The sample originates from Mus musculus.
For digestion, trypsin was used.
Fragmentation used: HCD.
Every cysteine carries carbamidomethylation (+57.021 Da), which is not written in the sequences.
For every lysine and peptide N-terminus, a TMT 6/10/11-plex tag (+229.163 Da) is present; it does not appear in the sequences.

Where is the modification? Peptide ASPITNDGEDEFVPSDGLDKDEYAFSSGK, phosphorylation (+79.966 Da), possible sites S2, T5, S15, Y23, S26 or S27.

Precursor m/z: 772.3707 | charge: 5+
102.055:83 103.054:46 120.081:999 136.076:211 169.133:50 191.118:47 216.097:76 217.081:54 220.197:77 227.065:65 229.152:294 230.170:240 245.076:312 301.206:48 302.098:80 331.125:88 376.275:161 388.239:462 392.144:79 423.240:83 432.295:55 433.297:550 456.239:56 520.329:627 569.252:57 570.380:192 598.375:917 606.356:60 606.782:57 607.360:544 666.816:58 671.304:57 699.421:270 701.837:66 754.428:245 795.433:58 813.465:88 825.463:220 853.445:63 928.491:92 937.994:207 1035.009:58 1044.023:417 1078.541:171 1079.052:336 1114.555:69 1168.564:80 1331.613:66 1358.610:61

The answer is S15, corresponding to ASPITNDGEDEFVPS[+79.9663]DGLDKDEYAFSSGK. Ion(s) y10²⁺ at 795.433 and y13²⁺ at 937.994: match for S15, no match for Y23. On the basis of b5 at 699.421, b6 at 813.465 and b7 at 928.491, the site that fits is S15, not T5. The modification must be on S15, not on S26, to fit y4 at 607.360, y5 at 754.428 and y6 at 825.463.

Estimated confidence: 0.98
Fragment annotation:
Imm-E	102.06
Imm-F	120.08
Imm-Y	136.08
internal TN	216.10
internal ED-CO	217.08
internal ED-H2O	227.07
cleaved tag	230.17
internal ED	245.08
b1	301.21
internal DGE	302.10
internal TND	331.13
y1	376.28
b2	388.24
internal DEF	392.14
y2	433.30
y3	520.33
a4	570.38
b4	598.38
y4	607.36
b5	699.42
y5	754.43
y10²⁺	795.43
b6	813.47
y6	825.46
b7	928.49
y13²⁺	937.99
y16-H3PO4²⁺	1078.54
b9	1114.56
y17-NH3²⁺	1168.56